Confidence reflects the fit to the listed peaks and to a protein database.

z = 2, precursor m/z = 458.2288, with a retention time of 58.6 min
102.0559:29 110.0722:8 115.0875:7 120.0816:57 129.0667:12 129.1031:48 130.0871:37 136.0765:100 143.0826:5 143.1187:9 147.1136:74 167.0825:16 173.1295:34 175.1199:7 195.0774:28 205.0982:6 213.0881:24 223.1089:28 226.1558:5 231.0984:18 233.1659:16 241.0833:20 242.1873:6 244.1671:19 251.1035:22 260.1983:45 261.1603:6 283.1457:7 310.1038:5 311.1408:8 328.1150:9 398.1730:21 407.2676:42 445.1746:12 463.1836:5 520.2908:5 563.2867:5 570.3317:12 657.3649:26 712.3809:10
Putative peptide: EESYFLK
How sure: 0.99
PTMs: none
Mass error: +4.9 ppm
Bonds covered: 5 of 6
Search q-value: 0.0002
Neutral mass: 914.443 Da
Residues the ladder does not order: none
Explained peaks: 102.06 = a1 | 120.08 = Imm-F | 129.10 = y1-H2O | 130.09 = y1-NH3 | 136.08 = Imm-Y | 147.11 = y1 | 223.11 = int. SY-CO | 231.10 = a2 | 233.17 = int. FL-CO | 241.08 = b2-H2O | 242.19 = y2-H2O | 251.10 = int. SY | 260.20 = y2 | 261.16 = int. FL | 283.15 = int. YF-CO | 311.14 = int. YF | 328.12 = b3-H2O | 398.17 = int. SYF | 407.27 = y3 | 570.33 = y4 | 657.36 = y5

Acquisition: The sample comes from Candida albicans. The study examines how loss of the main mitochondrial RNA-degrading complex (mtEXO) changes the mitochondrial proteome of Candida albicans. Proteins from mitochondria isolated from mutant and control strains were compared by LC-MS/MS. Sample conditions: material: isolated mitochondria; extract: FASP trypsin digest. The protease used was trypsin. Mass spectrometer LTQ Orbitrap Elite, fragmentation HCD.